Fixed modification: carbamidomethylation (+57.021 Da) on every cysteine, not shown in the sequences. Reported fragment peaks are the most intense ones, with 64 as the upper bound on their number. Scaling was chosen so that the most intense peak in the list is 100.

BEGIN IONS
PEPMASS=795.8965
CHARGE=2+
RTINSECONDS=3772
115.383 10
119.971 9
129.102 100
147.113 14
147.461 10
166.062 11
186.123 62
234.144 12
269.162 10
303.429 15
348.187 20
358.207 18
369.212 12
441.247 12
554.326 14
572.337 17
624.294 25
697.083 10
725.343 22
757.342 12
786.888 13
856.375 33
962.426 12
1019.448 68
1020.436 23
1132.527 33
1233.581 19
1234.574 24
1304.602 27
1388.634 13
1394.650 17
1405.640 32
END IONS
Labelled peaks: [(147.113, "y1 +K"), (234.144, "y2 +S"), (348.187, "y3 +N"), (624.294, "y5 +FE"), (725.343, "y6 +T"), (856.375, "y7 +M"), (1019.448, "y8 +Y"), (1132.527, "y9 +I"), (1233.581, "y10 +T"), (1304.602, "y11 +A"), (1405.640, "y12 +T"), (186.123, "b2 +GK"), (358.207, "b4 +TA"), (572.337, "b6 +TI"), (129.102, "y1-H2O"), (1388.634, "y12-NH3"), (269.162, "b3-H2O"), (441.247, "b5-H2O"), (554.326, "b6-H2O"), (786.888, "p-H2O++"), (1234.574, "y10 13C")]
First choice: GKTATIYMTFENSK
How sure: 0.99
Calculated mass: 1589.7759 Da; Bonds covered: 11 of 13; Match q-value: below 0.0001; Source protein: Spore coat protein GerQ (BATR1942_16855, A0ABM5M289); Location: 110-123; Observed mass: 1589.778 Da

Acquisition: This sample is of Bacillus atrophaeus ATCC 9372 origin. Experimental condition: strain: ATCC 9372; material: spores; extract: SDS-PAGE single band, trypsin digest. The digestion used trypsin. The spectra were recorded on Q Exactive HF.